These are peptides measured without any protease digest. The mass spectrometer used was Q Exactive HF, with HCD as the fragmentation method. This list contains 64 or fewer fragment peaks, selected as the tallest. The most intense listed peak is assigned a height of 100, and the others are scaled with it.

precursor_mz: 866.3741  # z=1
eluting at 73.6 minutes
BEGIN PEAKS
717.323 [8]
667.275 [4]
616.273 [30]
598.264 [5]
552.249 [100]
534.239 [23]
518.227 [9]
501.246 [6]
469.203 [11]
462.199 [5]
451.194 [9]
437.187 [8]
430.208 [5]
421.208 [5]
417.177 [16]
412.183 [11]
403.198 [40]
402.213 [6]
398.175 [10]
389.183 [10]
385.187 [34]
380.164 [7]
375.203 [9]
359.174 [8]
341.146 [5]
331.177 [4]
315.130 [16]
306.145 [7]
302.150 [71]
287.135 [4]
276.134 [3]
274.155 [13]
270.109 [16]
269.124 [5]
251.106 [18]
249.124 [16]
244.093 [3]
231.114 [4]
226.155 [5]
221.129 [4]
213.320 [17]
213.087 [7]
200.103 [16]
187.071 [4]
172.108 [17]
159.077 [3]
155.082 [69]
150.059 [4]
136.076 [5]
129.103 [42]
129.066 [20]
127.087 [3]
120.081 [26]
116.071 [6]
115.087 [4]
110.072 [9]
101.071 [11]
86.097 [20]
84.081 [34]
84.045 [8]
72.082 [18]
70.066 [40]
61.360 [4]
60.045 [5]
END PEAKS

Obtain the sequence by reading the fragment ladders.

The precursor at m/z 866.3741 with charge 1+ has a neutral mass of 865.367 Da.

y series, reading in from the C-terminus, initial value water plus a proton (19.018):
y1 150.059: +131.041 = M
y2 251.106: +101.047 = T
y3 398.175: +147.069 = F
y5 552.249: +154.074 = a gap that fits G + P (order open)
y6 667.275: +115.026 = D
What remains between the final y ion and the whole peptide (MH+)? 199.10 = a gap that fits A + Q (order open)

Series: b; read from: N-terminus; start: a proton (1.007):
b ion 129.066: +128.059 = a gap that fits Q, or A + G (order open)
b ion 200.103: +71.037 = A
b ion 315.130: +115.027 = D
b ion 412.183: +97.053 = P
b ion 469.203: +57.020 = G
b ion 616.273: +147.070 = F
b ion 717.323: +101.050 = T
Gap from the last b ion to MH+ - H2O: 131.04 = M

Reading, N- to C-terminus: <gap 128.059>ADPGFTM (unresolved stretches are given as masses).

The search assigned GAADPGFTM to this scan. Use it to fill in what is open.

128.059 Da is GA, whose residues add up to 128.059.
Peptide mass: 865.364 Da (calculated).

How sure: 99%
Fragment assignments:
150.059	y_1
251.106	y_2
398.175	y_3
552.249	y_5
667.275	y_6
129.066	b_2
200.103	b_3
315.130	b_4
412.183	b_5
469.203	b_6
616.273	b_7
717.323	b_8
380.164	y_3-H2O
437.187	y_4-H2O
534.239	y_5-H2O
451.194	b_6-H2O
598.264	b_7-H2O
101.071	a_2
172.108	a_3
287.135	a_4
127.087	internal PG-CO
155.082	internal PG
159.077	internal AD-CO
187.071	internal AD
213.087	internal DP
221.129	internal FT-CO
231.114	internal FT-H2O
249.124	internal FT
270.109	internal DPG
302.150	internal PGF
306.145	internal GFT
341.146	internal ADPG
403.198	internal PGFT
417.177	internal DPGF
70.066	imm P
120.081	imm F